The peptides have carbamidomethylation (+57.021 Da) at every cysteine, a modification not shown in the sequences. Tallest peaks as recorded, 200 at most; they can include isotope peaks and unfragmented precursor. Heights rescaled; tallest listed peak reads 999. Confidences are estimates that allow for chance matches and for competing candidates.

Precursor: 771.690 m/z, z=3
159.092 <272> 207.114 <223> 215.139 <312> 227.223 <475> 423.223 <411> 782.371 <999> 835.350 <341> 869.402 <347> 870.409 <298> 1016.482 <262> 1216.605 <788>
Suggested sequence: IEGSADFDYVSLFSPDFFEK (strong)
PTMs: none; Chemical formula: C109H149N21O35; Share of listed intensity explained: 79%; Bond coverage: 6 of 19; From protein: Sel1 domain protein repeat-containing protein (Pden_4745, A1BBB2); Residues: 171-190; Taxon: Paracoccus denitrificans; Measured neutral mass: 2312.048 Da; Order taken from the database: I1-D8, Y9-V10, S11-L12, P15-F17, F18-K20
Identified fragments: 215.14 = a2, 423.22 = y3, 782.37 = y6, 835.35 = b8, 869.40 = y7, 870.41 = y7 M+1, 1016.48 = y8, 1216.61 = y10

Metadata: Material from Paracoccus denitrificans PD1222 was analysed. The sample: strain: PD1222; material: cells; time: mid-exponential phase; extract: SDS lysate, tryptic peptides (SP3). The digest was prepared with trypsin. Mass spectrometer used: Q Exactive.